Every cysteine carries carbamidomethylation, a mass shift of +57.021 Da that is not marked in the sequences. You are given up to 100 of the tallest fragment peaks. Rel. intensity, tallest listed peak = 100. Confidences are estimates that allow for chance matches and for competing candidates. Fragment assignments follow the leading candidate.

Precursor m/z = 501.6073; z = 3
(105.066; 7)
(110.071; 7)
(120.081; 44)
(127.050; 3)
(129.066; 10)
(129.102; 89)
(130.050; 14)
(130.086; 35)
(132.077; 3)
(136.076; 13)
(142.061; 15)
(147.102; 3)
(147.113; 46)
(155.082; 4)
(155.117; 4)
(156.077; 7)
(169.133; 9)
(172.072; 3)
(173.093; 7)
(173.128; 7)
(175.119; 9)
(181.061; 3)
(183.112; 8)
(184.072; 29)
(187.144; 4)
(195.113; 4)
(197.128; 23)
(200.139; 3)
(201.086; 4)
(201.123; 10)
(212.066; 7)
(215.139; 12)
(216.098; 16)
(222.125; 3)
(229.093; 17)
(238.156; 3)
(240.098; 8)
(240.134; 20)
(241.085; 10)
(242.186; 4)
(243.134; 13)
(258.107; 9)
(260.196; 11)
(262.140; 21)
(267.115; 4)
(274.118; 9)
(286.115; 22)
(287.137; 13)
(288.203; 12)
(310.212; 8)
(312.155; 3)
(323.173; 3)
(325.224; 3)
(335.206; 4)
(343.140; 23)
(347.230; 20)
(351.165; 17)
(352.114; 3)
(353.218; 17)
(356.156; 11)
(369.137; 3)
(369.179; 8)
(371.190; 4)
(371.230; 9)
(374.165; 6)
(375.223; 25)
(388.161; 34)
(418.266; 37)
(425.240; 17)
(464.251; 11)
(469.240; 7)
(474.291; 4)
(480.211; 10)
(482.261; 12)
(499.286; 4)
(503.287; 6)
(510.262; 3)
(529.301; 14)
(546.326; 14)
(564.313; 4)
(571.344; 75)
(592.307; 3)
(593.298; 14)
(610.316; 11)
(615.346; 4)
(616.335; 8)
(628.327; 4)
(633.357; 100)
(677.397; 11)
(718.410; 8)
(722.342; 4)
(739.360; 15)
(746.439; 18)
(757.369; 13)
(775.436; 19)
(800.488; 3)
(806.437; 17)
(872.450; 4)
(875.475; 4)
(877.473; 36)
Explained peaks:
- y1 +K, 147.113
- y2 +L, 260.196
- y3 +S, 347.230
- y4 +A, 418.266
- y5 +Q, 546.326
- y6 +S, 633.357
- y7 +I, 746.439
- y8 +E, 875.475
- b3 +EKL, 371.230
- b5 +EQ, 628.327
- b6 +E, 757.369
- y1-H2O, 129.102
- y1-NH3, 130.086
- y2-H2O, 242.186
- y4-NH3 2+, 201.123
- y5-NH3, 529.301
- y6-H2O, 615.346
- y6-NH3, 616.335
- b2-H2O, 240.134
- b3-H2O, 353.218
- b4-H2O, 482.261
- b5-H2O, 610.316
- b6-H2O, 739.360
- internal SQA, 287.137
- internal LEQ, 371.190
- internal SQAS, 374.165
- internal KLEQ, 499.286
Suggested sequence: EKLEQEISQASLK (very strong)
Modifications: none
Precursor error: +0.9 ppm
Cleavages seen: 9 of 12
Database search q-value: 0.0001
Protein: Uncharacterized protein (AM496_00225, A0ABD4B8Y1)
Species: Helicobacter pylori
Neutral mass: 1501.800 Da
Residues the ladder does not order: E1-L3, E4-Q5

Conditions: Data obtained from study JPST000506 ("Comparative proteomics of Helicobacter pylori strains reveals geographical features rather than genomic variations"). Conditions of this sample: organism: Helicobacter pylori. Proteolysis: trypsin.